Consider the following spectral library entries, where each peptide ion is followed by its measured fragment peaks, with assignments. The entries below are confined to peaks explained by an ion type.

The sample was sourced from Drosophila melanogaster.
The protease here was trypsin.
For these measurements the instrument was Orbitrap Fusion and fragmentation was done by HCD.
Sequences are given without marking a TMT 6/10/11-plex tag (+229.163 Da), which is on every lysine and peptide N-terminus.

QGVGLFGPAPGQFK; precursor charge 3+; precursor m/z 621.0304
120.081 408 immonium F
141.102 63 int PA-CO
155.081 213 int GP
169.097 46 int PA
226.118 53 int GPA
230.170 430 whole tag
283.140 218 int PGQ
330.233 38 a1
358.228 126 b1
376.275 664 y1
394.728 79 y5-NH3 2+
403.241 270 y5 2+
415.250 135 b2
486.323 131 a3
507.283 64 y8-NH3 2+
514.318 220 b3
523.344 629 y2
571.339 760 b4
634.375 103 y3-NH3
651.402 194 y3
656.428 302 a5
684.423 985 b5
691.396 116 y4-NH3
708.423 600 y4
788.448 38 y5-NH3
803.497 134 a6
805.476 999 y5
831.492 432 b6
876.509 127 y6
888.513 993 b7
973.565 41 y7
985.568 40 b8
1028.608 161 a9
1056.603 163 b9
Assignment confidence: 0.99

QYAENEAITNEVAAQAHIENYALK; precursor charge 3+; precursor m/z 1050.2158
181.108 52 int AH-CO
200.103 53 int AQ
209.103 134 int AH
216.098 155 int TN
223.155 152 int HI-CO
226.082 79 int EN-H2O
230.170 555 whole tag
244.093 212 int EN
251.150 115 int HI
271.140 54 int AAQ
315.129 63 int AEN
322.187 59 int AHI
330.233 132 a1
337.162 56 int QAH
343.161 56 int NEV
345.140 215 int TNE
358.228 364 b1
376.275 595 y1
489.359 360 y2
493.298 68 a2
521.292 269 b2
560.396 390 y3
592.329 298 b3
608.848 81 y8 2+
693.376 55 a4
721.371 436 b4
723.460 241 y4
835.414 345 b5
837.503 291 y5
936.462 107 a6
948.534 97 y6-H2O
964.457 588 b6
966.545 624 y6
1007.498 50 a7
1018.470 67 b7-NH3
1035.494 999 b7
1079.629 369 y7
1120.582 53 a8
1148.577 586 b8
1216.688 212 y8
1231.615 50 b9-H2O
1249.625 139 b9
1287.725 129 y9
1363.668 69 b10
1492.710 119 b11
1493.713 125 b11 isotope
1557.857 53 y12
1558.859 55 y12 isotope
1591.780 51 b12
1592.781 54 b12 isotope
1662.815 49 b13
Assignment confidence: 0.99

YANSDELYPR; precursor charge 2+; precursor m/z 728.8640
136.076 440 immonium Y
158.092 105 y1-NH3
175.119 277 y1
230.170 999 whole tag
245.076 57 int DE
255.145 709 y2-NH3
272.171 463 y2
332.108 43 int SDE
365.238 254 a1
388.145 36 int ANSD
393.233 376 b1
418.208 154 y3-NH3
435.234 117 y3
436.275 91 a2
446.151 44 int NSDE
464.270 221 b2
548.318 382 y4
578.313 162 b3
637.350 46 a4
659.351 50 y5-H2O
665.345 114 b4
677.361 739 y5
763.343 34 b5-NH3
780.372 725 b5
792.387 49 y6
879.420 83 y7
881.420 187 a6
909.414 830 b6
976.437 38 y8-NH3
977.437 39 y8-NH3 isotope
993.462 104 y8
1022.498 342 b7
1064.499 221 y9
1065.503 239 y9 isotope
1157.566 47 a8
1185.561 73 b8
Assignment confidence: 0.99

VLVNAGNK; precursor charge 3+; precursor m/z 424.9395
158.092 30 int NA-CO
172.072 10 int GN
186.087 20 int NA
214.118 16 int VN
230.170 562 whole tag
301.243 145 a1
329.238 469 b1
376.275 320 y1
414.327 68 a2
442.322 999 b2
473.292 100 y2-NH3
490.318 226 y2
513.396 63 a3
530.313 50 y3-NH3
541.391 426 b3
547.340 281 y3
618.377 66 y4
627.439 51 a4
655.434 319 b4
715.393 10 y5-NH3
726.471 12 b5
732.420 12 y5
766.466 27 b6-NH3
Assignment confidence: 0.99

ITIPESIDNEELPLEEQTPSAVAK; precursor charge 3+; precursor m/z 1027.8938
183.149 213 int IP-CO
185.092 40 int PS
211.144 195 int IP
227.102 34 int PE
230.077 76 int DN
230.170 372 whole tag
238.118 47 int PSA-H2O
241.082 89 int EE-H2O
243.134 40 int EL
256.129 59 int PSA
258.108 45 int EQ
259.092 72 int EE
296.124 56 int PES-H2O
314.134 39 int PES
315.259 88 a1
340.186 220 int IPE
343.254 153 b1
355.196 34 int PSAV
359.119 83 int DNE
369.140 46 int EEQ-H2O
372.176 36 int EEL
376.275 363 y1
387.151 34 int EEQ
426.291 58 b2-H2O
444.301 419 b2
447.312 478 y2
469.229 124 int EELP
488.162 38 int DNEE
529.391 142 a3
539.375 92 b3-H2O
546.381 188 y3
557.385 759 b3
597.288 88 int PLEEQ
617.418 146 y4
698.333 37 int PLEEQT
704.450 124 y5
783.482 207 b5
801.503 999 y6
852.502 102 b6-H2O
870.513 249 b6
902.550 186 y7
955.602 40 a7
965.586 88 b7-H2O
983.597 169 b7
1013.584 37 y8-NH3
1030.609 82 y8
1098.621 109 b8
1159.649 58 y9
1341.708 42 b10
1470.751 120 b11
1498.832 69 y12
1583.834 77 b12
Assignment confidence: 0.99

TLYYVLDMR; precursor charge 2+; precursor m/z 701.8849
136.076 72 immonium Y
158.092 56 y1-NH3
175.119 200 y1
230.170 303 whole tag
235.144 15 int YV-CO
263.139 16 int YV
277.154 17 int LY
289.133 98 y2-NH3
303.223 69 a1
306.159 999 y2
327.134 20 int YY
328.187 14 int VLD
331.217 186 b1
404.159 30 y3-NH3
416.306 49 a2
421.186 23 y3
426.202 14 int YYV
426.291 26 b2-H2O
440.217 22 int LYY
444.301 195 b2
517.243 16 y4-NH3
579.370 52 a3
607.365 270 b3
633.339 18 y5
742.433 63 a4
770.428 293 b4
796.401 37 y6
841.502 25 a5
869.497 156 b5
959.466 65 y7
982.581 37 b6
1072.550 47 y8
1097.607 182 b7
Assignment confidence: 0.99